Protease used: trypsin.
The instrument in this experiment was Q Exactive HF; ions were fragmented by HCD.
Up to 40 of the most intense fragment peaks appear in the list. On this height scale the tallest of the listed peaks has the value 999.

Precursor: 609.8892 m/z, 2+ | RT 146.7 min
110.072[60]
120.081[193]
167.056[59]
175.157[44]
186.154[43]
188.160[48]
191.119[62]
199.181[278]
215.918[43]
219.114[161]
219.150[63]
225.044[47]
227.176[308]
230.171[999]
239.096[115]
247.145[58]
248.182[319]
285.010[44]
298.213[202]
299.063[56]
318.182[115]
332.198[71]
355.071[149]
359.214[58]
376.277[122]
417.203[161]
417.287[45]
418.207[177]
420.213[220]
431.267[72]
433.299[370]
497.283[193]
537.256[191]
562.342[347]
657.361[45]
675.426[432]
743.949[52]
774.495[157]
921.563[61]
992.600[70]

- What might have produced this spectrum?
  #1 IIAFVLEGK[TMT6plex] - very high

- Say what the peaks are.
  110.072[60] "unassigned"
120.081[193] "imm F"
167.056[59] "unassigned"
175.157[44] "unassigned"
186.154[43] "unassigned"
188.160[48] "unassigned"
191.119[62] "int. AF-CO"
199.181[278] "a_2"
215.918[43] "unassigned"
219.114[161] "int. AF"
219.150[63] "int. FV-CO"
225.044[47] "unassigned"
227.176[308] "b_2"
230.171[999] "intact tag"
239.096[115] "unassigned"
247.145[58] "int. FV"
248.182[319] "unassigned"
285.010[44] "unassigned"
298.213[202] "b_3"
299.063[56] "unassigned"
318.182[115] "int. AFV"
332.198[71] "int. IAF"
355.071[149] "unassigned"
359.214[58] "unassigned"
376.277[122] "y_1"
417.203[161] "unassigned"
417.287[45] "unassigned"
418.207[177] "unassigned"
420.213[220] "unassigned"
431.267[72] "int. IAFV"
433.299[370] "y_2"
497.283[193] "unassigned"
537.256[191] "unassigned"
562.342[347] "y_3"
657.361[45] "unassigned"
675.426[432] "y_4"
743.949[52] "unassigned"
774.495[157] "y_5"
921.563[61] "y_6"
992.600[70] "y_7"

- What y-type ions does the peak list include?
  y1, y2, y3, y4, y5, y6 and y7.

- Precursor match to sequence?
  m/z calculated: 609.8866. Resulting error: +4.3 ppm.

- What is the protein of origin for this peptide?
  Trans-Golgi network integral membrane protein 2 (TGOLN2, O43493), residues 409 to 417.